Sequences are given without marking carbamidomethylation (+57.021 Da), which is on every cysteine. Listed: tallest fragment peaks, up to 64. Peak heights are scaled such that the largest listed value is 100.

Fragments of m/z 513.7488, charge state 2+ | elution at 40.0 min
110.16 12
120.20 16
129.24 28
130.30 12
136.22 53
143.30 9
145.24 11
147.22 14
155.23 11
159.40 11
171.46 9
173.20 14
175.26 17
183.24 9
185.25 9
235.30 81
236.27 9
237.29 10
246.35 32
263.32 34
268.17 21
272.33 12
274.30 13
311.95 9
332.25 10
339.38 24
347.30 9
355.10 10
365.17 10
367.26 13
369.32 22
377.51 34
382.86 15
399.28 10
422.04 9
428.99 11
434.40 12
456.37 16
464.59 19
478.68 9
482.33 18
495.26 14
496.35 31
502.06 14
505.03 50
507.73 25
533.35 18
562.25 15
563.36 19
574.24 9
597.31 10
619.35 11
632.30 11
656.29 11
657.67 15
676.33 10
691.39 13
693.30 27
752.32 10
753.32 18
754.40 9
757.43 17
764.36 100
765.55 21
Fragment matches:
- 175.26: y1 +R
- 274.30: y2 +V
- 434.40: y3 +C
- 533.35: y4 +V
- 693.30: y5 +C
- 347.30: y5++
- 764.36: y6 +A
- 382.86: y6++
- 263.32: b2 +YV
- 753.32: b6
- 676.33: y5-NH3
- 235.30: a2
- 505.03: prec-H2O++
- 754.40: b6 iso1
- 765.55: y6 iso1
Best hit: YVACVCVR, 0.99
Modified residues: only the fixed ones; Chemical formula: C43H71N13O12S2; Theoretical neutral mass: 1025.4787 Da; Explained intensity: 37%; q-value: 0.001; Measured neutral mass: 1025.483 Da; Order not fixed by the main ion series: Y1-V2

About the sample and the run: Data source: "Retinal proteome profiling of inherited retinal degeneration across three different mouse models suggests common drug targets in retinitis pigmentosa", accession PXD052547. Species of origin: Mus musculus. The sample: material: retina; genotype: RhoP23H/WT heterozygous; health: retinitis pigmentosa model (autosomal dominant). enzyme=trypsin. Instrument: Orbitrap Fusion Lumos; fragmentation: HCD. MS2 resolution: low (0.5 m/z tolerance).